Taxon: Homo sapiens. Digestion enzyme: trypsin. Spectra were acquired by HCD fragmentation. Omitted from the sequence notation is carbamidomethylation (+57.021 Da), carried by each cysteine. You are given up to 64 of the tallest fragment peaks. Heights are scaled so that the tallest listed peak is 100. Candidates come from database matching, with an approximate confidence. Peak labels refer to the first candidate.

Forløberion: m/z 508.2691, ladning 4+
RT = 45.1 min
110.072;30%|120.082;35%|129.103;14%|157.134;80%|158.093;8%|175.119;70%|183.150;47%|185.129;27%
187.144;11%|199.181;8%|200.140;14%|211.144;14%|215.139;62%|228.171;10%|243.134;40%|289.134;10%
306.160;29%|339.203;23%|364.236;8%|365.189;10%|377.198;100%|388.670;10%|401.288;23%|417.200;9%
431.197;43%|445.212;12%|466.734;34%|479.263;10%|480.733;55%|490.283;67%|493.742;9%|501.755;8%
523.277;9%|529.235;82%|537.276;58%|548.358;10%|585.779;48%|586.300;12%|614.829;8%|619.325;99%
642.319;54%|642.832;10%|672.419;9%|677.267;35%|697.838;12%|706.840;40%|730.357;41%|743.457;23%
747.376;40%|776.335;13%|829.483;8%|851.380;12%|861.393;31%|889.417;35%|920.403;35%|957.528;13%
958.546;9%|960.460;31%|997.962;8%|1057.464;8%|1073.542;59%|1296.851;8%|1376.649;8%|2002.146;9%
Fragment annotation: imm(H) (110.072), a2 (157.134), y1-NH3 (158.093), y1 (175.119), LP-CO internal (183.150), b2 (185.129), LP internal (211.144), EL-CO internal (215.139), EL internal (243.134), y2-NH3 (289.134), y2 (306.160), PLQ internal (339.203), y6-H2O^2 (365.189), y3 (377.198), b8^2 (431.197), ELAM internal (445.212), y8^2 (479.263), b9^2 (480.733), y4 (490.283), b10^2 (537.276), y5 (619.325), y6-NH3 (730.357), y6 (747.376), b8 (861.393), y8 (957.528), b9 (960.460), b10 (1073.542)
Call: AIGTEHDHVLPLQELAMR [confident, 99%]
Chemical formula: C88H144N26O27S
Calculated monoisotopic mass: 2029.0415 Da
Precursor mass error: +2.9 ppm
Matched intensity: 61%
Bond coverage: 10 of 17
Species: Homo sapiens
Measured neutral mass: 2029.047 Da
Order not shown by the fragments: A1-I2, G3-H8, P11-L12